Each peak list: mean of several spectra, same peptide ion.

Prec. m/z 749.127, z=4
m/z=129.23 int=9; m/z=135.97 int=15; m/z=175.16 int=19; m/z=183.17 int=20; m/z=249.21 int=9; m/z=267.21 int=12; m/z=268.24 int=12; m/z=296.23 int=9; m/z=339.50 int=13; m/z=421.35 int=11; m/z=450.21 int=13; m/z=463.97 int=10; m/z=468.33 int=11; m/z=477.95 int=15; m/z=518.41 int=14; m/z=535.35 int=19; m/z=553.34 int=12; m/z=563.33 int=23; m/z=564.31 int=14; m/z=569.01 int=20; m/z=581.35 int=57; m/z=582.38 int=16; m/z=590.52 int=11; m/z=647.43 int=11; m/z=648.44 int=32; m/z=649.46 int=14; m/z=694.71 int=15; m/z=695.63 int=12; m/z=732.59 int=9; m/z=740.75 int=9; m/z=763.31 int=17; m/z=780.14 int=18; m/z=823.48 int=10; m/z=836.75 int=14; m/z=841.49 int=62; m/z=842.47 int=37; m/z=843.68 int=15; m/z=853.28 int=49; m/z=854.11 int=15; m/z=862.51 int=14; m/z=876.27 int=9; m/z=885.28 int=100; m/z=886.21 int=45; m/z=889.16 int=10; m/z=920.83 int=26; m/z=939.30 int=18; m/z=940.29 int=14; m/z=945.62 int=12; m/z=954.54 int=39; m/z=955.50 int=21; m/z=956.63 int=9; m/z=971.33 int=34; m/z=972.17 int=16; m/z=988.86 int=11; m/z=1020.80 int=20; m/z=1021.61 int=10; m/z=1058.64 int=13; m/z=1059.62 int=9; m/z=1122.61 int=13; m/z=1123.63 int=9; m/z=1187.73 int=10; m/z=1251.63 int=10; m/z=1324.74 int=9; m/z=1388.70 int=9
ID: EHSNIPYIVTAPLGLHELM[Oxidation]VDIMNDR
Estimated confidence: 99%
Calculated monoisotopic mass: 2992.4787 Da | Explained intensity: 61%
Assigned peaks:
mz,ion
175.16,y1
249.21,b2-H2O
267.21,b2
421.35,b7 2+
450.21,b4-H2O
468.33,b4
477.95,b8 2+
535.35,y4
553.34,a5
563.33,b5-H2O
581.35,b5
582.38,b5 iso1
590.52,y15 3+
648.44,y5
649.46,y5 iso1
763.31,y6
780.14,y13 2+
823.48,b7-H2O
836.75,y14 2+
841.49,b7
842.47,b7 iso1
862.51,y7
885.28,y15 2+
920.83,y16 2+
954.54,b8
955.50,b8 iso1
971.33,y17 2+
1020.80,y18 2+
1122.61,y9
1123.63,y9 iso1
1251.63,y10
1388.70,y11

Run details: The biological material was derived from Zea mays. The fragmentation method was HCD. Fragment tolerance: 0.5 m/z.